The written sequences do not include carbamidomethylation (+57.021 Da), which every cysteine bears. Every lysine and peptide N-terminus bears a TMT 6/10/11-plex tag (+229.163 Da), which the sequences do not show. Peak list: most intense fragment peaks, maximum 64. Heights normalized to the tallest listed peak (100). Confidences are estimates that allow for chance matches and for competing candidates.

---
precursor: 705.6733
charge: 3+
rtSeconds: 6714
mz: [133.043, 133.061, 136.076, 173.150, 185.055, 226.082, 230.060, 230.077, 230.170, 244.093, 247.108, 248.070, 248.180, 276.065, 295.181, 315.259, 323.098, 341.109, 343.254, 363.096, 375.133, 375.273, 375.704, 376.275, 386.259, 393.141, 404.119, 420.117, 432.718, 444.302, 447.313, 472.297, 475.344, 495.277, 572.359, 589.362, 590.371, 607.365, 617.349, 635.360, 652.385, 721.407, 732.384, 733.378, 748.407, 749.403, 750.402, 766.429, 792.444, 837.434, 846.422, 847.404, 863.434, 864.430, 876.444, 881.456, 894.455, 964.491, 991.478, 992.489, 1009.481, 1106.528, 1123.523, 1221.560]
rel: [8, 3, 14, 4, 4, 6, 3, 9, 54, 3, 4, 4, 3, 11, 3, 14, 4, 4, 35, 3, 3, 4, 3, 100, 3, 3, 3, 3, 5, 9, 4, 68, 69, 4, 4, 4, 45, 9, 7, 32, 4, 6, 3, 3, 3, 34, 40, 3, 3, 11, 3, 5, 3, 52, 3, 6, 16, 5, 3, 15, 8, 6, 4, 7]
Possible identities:
  IEYNDQNDGSCDVK	99%
Mods: only the fixed ones
Formula: C82[13C]8H141N21[15N]2O33S
Error: -0.5 ppm
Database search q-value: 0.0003
Protein: Filamin-B (FLNB, O75369)
Protein positions: 594-607
Measured neutral mass: 2113.998 Da
Ion assignments:
  133.043 Imm-C(cam)
  136.076 Imm-Y
  230.060 int. SC-H2O
  230.077 int. ND
  230.170 tag ion
  244.093 int. DQ
  248.070 int. SC
  276.065 int. CD
  315.259 a1
  343.254 b1
  363.096 int. SCD
  375.133 int. CDV
  375.704 y4++
  376.275 y1
  393.141 int. YND
  420.117 int. DGSC
  444.302 a2
  472.297 b2
  475.344 y2
  572.359 y3-H2O
  590.371 y3
  607.365 a3
  617.349 b3-H2O
  635.360 b3
  721.407 a4
  733.378 y4-NH3
  749.403 b4
  750.402 y4
  837.434 y5
  846.422 b5-H2O
  847.404 b5-NH3
  864.430 b5
  876.444 y6-H2O
  894.455 y6
  964.491 a6
  991.478 y7-H2O
  992.489 b6
  1009.481 y7
  1106.528 b7
  1123.523 y8
  1221.560 b8

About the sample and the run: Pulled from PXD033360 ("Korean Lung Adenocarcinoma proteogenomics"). The sample comes from Homo sapiens. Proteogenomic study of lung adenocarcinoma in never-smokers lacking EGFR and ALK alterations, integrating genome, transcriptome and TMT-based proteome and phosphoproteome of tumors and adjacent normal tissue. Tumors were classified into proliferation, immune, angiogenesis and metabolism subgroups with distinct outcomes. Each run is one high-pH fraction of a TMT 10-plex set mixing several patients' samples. The digesting enzyme was trypsin. Tandem mass spectra were obtained on Q Exactive by means of HCD fragmentation.